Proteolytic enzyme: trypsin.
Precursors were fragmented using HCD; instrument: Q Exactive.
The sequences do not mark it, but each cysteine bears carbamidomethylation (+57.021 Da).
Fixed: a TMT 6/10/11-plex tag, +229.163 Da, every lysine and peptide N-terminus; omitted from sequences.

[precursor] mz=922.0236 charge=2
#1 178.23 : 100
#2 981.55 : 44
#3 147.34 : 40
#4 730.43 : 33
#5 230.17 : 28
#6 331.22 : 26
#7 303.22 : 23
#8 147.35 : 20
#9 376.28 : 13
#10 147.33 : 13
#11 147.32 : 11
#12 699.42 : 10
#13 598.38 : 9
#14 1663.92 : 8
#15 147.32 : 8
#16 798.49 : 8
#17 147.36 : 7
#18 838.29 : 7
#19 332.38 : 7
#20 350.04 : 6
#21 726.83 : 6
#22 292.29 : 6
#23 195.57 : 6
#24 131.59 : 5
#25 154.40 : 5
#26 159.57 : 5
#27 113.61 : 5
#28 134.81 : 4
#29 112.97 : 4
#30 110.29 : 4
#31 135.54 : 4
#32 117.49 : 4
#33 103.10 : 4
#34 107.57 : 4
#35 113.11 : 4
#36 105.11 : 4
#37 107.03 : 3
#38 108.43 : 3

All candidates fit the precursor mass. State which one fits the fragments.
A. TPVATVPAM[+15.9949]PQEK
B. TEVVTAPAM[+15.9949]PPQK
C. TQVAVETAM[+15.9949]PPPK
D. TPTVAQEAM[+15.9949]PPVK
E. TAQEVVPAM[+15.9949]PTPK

TPVATVPAM[+15.9949]PQEK, listed as A.

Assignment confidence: very high, 99%
Annotated peaks: whole tag 230.17, a1 303.22, b1 331.22, y1 376.28, b4 598.38, b5 699.42, y4 730.43, b6 798.49, y7-CH4SO 981.55